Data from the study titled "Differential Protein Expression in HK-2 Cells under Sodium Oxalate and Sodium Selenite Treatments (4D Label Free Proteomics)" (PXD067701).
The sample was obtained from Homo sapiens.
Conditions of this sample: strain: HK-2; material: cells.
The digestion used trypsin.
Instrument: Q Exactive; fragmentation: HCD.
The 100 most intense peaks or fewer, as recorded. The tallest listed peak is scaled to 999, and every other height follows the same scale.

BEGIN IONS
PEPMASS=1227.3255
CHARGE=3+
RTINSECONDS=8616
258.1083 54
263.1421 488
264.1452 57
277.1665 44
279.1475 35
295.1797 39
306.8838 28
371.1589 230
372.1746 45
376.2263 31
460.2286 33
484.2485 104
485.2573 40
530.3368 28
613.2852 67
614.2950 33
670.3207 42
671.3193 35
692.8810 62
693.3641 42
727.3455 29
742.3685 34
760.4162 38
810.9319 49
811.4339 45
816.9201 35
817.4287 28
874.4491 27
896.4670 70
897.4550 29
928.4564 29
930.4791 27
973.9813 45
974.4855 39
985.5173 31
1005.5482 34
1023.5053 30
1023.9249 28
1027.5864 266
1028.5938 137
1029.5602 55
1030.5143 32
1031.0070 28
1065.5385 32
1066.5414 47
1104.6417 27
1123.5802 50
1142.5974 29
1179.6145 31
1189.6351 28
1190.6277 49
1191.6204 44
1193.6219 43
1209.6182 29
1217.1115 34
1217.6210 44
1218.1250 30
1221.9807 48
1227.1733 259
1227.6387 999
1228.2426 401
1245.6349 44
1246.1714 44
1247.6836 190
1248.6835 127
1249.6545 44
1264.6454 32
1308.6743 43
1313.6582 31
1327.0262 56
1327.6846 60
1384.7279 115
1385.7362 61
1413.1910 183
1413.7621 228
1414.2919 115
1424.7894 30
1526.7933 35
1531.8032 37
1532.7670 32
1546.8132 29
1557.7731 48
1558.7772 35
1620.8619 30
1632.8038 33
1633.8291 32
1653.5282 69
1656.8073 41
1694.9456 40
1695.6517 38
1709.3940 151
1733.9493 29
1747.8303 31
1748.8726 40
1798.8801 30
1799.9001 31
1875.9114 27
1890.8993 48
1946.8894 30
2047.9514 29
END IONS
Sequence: (ac)-AAGELEGGKPLSGLLNALAQDTFHGYPGITEELLR
Match probability: 99%
Could also be: none
Calculated monoisotopic mass: 3678.8893 Da
Backbone bonds with an ion: 19 of 34
Peak annotations: 258.1083 -> internal AGE, 371.1589 -> b4, 372.1746 -> internal ELE, 484.2485 -> b5, 530.3368 -> y4, 613.2852 -> b6, 760.4162 -> y6, 810.9319 -> b17(2+), 811.4339 -> b17(2+)+i, 816.9201 -> y14(2+), 817.4287 -> y14(2+)+i, 874.4491 -> y15(2+), 973.9813 -> y17(2+), 974.4855 -> y17(2+)+i, 1027.5864 -> y9, 1028.5938 -> y9+i, 1030.5143 -> y18(2+), 1031.0070 -> y18(2+)+i, 1065.5385 -> b11, 1066.5414 -> b22-17(2+), 1179.6145 -> y21(2+), 1190.6277 -> y10, 1209.6182 -> b13, 1217.1115 -> b24(2+), 1217.6210 -> b24(2+)+i, 1218.1250 -> b24(2+)+2i, 1245.6349 -> b25(2+), 1247.6836 -> y11, 1248.6835 -> y11+i, 1264.6454 -> y23(2+), 1384.7279 -> y12, 1385.7362 -> y12+i, 1531.8032 -> y13, 1532.7670 -> b16-17, 1620.8619 -> b17, 1733.9493 -> b18, 1747.8303 -> y15, 1875.9114 -> y16